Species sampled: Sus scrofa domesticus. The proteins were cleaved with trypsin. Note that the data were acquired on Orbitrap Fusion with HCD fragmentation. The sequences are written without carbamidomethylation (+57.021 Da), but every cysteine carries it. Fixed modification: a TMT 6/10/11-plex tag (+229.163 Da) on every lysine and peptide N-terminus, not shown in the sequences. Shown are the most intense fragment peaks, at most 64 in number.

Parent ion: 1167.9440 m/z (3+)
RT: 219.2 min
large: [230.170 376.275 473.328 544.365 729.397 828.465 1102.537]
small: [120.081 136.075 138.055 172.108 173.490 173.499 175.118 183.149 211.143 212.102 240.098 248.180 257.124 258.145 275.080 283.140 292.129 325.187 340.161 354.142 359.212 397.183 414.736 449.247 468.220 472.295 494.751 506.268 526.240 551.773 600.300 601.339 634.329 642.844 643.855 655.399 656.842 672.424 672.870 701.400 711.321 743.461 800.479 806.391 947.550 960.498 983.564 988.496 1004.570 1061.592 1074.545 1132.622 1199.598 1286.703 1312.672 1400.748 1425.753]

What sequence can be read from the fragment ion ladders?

The 3+ precursor at m/z 1167.9440 corresponds to a neutral mass of 3500.810 Da.

From the C-terminus, the y series, with water plus one proton (19.018) as its origin:
y1 376.275: +357.257 = K(+229.16)
y2 473.328: +97.053 = P
y3 544.365: +71.037 = A
y4 672.424: +128.059 = Q
y5 743.461: +71.037 = A
y6 800.479: +57.018 = G
y7 947.550: +147.071 = F
y8 1004.570: +57.020 = G
y9 1061.592: +57.022 = G
y10 1132.622: +71.030 = A
y12 1286.703: +154.081 = a gap (could be G + P, in either order)
y? 1400.748: +114.045 = possibly N, or G + G
Step from the last y ion to MH+: 2101.07 = an unresolved gap

b series from the N-terminal end, starting value H+ (1.007):
b1 359.212: +358.205 = E with the terminal +229.16
b2 472.295: +113.083 = L/I
b3 601.339: +129.044 = E
b4 729.397: +128.058 = Q
b5 828.465: +99.068 = V
b6 988.496: +160.031 = C(+57.02)
b7 1102.537: +114.041 = N
b8 1199.598: +97.061 = P
b9 1312.672: +113.074 = L/I
b10 1425.753: +113.081 = L/I

Between the cleavages of b 1425.753 and y 1400.748, by the precursor mass: 676.32 = an unresolved gap

So far the sequence reads ELEQVCNPLL{676.32}{114.045}{154.081}AGGFGAQAPK, with masses in place of the unread parts. L = Leu or Ile.

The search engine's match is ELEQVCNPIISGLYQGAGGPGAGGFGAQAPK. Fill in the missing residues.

The gap of 676.32 is SGLYQGA, calculated 676.318.
The gap of 114.045 is GG, calculated 114.043.
The gap of 154.081 is PG, calculated 154.074.
The whole peptide comes to 3500.813 Da, against 3500.810 measured.

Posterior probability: 99%
Ion assignments:
F immonium 120.081
Y immonium 136.075
int. PI-CO 183.149
int. PI 211.143
int. NP 212.102
intact tag 230.170
int. QGA 257.124
int. ISG 258.145
int. CN 275.080
int. AGGP 283.140
int. YQ 292.129
int. NPI 325.187
int. PGAGG 340.161
b1 359.212
y1 376.275
b2 472.295
y2 473.328
y3 544.365
b3 601.339
y12²⁺ 643.855
y4-NH3 655.399
y4 672.424
a4 701.400
b4 729.397
y5 743.461
y6 800.479
b5 828.465
y7 947.550
a6 960.498
b6 988.496
y8 1004.570
y9 1061.592
a7 1074.545
b7 1102.537
y10 1132.622
b8 1199.598
y12 1286.703
b9 1312.672
y14 1400.748
b10 1425.753